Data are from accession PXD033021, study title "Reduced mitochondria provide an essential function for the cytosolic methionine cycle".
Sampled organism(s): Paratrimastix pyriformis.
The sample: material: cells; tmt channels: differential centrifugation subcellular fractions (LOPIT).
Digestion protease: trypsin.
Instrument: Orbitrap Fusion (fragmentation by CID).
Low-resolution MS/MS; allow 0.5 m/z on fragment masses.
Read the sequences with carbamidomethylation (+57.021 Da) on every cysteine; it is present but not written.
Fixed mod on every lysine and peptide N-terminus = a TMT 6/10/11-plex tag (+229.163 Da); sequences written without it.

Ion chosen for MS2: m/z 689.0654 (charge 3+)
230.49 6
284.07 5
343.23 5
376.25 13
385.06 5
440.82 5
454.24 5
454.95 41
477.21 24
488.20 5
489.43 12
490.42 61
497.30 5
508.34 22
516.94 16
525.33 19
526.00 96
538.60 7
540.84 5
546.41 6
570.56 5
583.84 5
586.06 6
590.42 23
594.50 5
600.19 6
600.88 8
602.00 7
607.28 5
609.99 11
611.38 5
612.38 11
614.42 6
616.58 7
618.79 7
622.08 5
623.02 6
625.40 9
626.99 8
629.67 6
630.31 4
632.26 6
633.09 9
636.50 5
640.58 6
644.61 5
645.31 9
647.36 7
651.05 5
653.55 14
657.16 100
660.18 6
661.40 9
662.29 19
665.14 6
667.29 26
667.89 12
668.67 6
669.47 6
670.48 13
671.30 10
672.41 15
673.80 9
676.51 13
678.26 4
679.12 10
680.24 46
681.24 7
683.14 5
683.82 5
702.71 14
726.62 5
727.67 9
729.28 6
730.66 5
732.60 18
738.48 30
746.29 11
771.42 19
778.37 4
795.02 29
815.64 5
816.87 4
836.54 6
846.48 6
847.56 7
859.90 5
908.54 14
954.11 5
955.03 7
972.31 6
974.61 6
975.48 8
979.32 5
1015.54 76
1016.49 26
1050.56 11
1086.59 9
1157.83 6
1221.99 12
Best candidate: QALTGAHAAPADAALTK
How sure: 99%
PTMs: only the fixed ones
Monoisotopic mass: 2064.1733 Da
Matched intensity: 49%
Bonds covered: 10 of 16
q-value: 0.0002
Protein match: Galactokinase (PAPYR_6471, A0ABQ8UHN6)
Position in protein: 310-326
Organism: Paratrimastix pyriformis
Measured neutral mass: 2064.174 Da
Residues the ladder does not order: Q1-A6, P10-A11
Annotated peaks: b9^2 = 526.00; y8 = 1015.54; b8^2 = 490.42; b7^2 = 454.95; b14^2 = 738.48; b15^2 = 795.02; b12^2 = 667.29; y8+i = 1016.49; y2 = 477.21; y3 = 590.42; y8^2 = 508.34; b6 = 771.42; b3-17 = 525.33; y5 = 732.60; b9-18^2 = 516.94; a5 = 672.41; b7 = 908.54; y1 = 376.25; b11^2 = 609.99; b9 = 1050.56; y4 = 661.40; b4-18 = 625.40; y9 = 1086.59; b11-18^2 = 600.88; y6 = 847.56